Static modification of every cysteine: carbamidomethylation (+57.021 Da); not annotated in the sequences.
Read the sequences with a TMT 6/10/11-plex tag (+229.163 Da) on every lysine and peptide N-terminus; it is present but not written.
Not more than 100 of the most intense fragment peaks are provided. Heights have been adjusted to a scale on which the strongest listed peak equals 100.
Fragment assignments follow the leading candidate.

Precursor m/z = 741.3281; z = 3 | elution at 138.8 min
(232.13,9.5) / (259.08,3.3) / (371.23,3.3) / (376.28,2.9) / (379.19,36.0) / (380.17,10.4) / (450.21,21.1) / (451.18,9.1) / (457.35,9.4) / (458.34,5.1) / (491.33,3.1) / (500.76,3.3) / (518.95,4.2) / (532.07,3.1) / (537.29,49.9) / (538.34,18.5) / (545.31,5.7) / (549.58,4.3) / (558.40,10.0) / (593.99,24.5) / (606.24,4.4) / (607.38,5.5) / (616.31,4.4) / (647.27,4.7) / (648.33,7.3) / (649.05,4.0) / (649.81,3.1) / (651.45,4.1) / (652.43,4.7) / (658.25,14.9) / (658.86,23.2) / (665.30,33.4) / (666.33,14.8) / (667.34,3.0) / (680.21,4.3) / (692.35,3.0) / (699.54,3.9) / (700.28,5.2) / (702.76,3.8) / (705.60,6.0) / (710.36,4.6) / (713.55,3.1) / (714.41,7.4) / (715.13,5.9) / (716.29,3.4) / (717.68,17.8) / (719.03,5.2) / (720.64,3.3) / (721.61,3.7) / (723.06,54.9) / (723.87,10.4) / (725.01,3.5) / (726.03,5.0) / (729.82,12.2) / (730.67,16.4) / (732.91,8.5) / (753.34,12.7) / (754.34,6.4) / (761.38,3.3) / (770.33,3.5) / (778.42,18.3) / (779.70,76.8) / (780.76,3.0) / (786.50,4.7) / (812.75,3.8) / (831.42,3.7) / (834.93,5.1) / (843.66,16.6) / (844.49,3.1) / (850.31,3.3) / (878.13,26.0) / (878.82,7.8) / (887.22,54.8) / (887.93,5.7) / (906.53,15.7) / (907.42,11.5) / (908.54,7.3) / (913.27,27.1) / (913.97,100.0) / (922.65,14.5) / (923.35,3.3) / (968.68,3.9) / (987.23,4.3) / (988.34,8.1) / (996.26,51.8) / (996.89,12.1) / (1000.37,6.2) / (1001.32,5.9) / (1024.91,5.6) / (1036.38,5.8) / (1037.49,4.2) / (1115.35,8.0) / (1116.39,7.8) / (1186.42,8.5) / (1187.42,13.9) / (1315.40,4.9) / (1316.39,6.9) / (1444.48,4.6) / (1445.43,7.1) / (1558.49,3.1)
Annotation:
mz,ion
779.70,b11^2+
723.06,b10^2+
887.22,b13^2+
996.26,b15^2+
537.29,y5
379.19,y3
665.30,y6
913.27,b5
878.13,b13-18^2+
593.99,b8^2+
450.21,y4
538.34,y5 isotope
778.42,y7
843.66,b12^2+
658.25,b9^2+
666.33,y6 isotope
922.65,b14^2+
753.34,b4
380.17,y3 isotope
558.40,b7^2+
232.13,y2
457.35,b5^2+
1186.42,b8
1115.35,b7
648.33,y6-17
754.34,b4 isotope
1000.37,b6
1315.40,b9
647.27,y6-18
1444.48,b10
606.24,b3
518.95,y9^2+
770.33,b11-18^2+
761.38,y7-17
491.33,b2
Best candidate: TCDFCSDAEELQSAFGR 0.99
Formula: C89[13C]4H141N24[15N]O34S2
Calculated monoisotopic mass: 2220.9619 Da
Precursor mass error: +0.3 ppm
Explained intensity: 58%
Backbone bonds with an ion: 14 of 16
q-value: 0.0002
Species: Homo sapiens
Neutral mass: 2220.962 Da
Order not fixed by the main ion series: T1-C2, G16-R17

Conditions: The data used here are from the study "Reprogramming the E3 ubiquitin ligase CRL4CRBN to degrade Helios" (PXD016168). Species sampled: Homo sapiens. Sample conditions: run type: fraction series; strain: Jurkat; material: cells; health: T-cell acute lymphoblastic leukemia cell line; time: 4 hours; tmt channels: vehicle (DMSO) x3, ALV1 1 µM, ALV2 1 µM; fraction: 1. Proteolytic enzyme: trypsin. Spectra were recorded on Orbitrap Fusion Lumos using CID fragmentation. Fragment tolerance: 0.5 m/z.